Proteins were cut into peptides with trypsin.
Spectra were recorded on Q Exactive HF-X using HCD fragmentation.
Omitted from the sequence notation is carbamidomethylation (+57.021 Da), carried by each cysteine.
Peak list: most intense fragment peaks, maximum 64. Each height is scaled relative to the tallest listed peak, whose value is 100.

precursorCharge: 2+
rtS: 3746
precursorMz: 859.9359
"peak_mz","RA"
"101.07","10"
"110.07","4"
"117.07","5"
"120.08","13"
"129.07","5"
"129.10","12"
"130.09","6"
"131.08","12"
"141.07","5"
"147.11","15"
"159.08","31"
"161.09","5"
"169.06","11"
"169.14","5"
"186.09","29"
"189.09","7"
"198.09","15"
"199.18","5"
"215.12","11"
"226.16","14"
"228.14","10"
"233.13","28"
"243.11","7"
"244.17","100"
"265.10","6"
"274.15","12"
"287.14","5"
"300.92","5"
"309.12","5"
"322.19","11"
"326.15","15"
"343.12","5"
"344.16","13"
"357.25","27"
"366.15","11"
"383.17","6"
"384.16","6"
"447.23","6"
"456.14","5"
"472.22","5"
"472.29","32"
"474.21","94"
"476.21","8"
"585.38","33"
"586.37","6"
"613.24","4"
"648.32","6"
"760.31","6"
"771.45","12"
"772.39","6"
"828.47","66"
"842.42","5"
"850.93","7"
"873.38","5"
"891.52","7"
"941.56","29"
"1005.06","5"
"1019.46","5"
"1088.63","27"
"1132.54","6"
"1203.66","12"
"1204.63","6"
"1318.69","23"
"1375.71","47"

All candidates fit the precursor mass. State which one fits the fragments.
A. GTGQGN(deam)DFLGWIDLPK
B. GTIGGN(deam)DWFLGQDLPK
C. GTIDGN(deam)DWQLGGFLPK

GTGQGN(deam)DFLGWIDLPK, listed as A. Compare the matched b and y ions: 13 for A, 5 for B and 4 for C.

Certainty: high, 98%
Marked peaks: 147.11 = y1 | 244.17 = y2 | 357.25 = y3 | 472.29 = y4 | 771.45 = y6 | 828.47 = y7 | 941.56 = y8 | 1088.63 = y9 | 1203.66 = y10 | 1318.69 = y11 | 1375.71 = y12 | 159.08 = b2 | 344.16 = b4 | 129.10 = y1-H2O | 130.09 = y1-NH3 | 226.16 = y2-H2O | 772.39 = y14-NH3++ | 141.07 = b2-H2O | 198.09 = b3-H2O | 326.15 = b4-H2O | 383.17 = b5-H2O | 384.16 = b5-NH3 | 613.24 = b7-H2O | 760.31 = b8-H2O | 873.38 = b9-H2O | 131.08 = a2 | 850.93 = p-H2O++ | 186.09 = internal GQ | 243.11 = internal GQG | 287.14 = internal TGQ | 472.22 = internal GWID | 101.07 = imm. Q | 120.08 = imm. F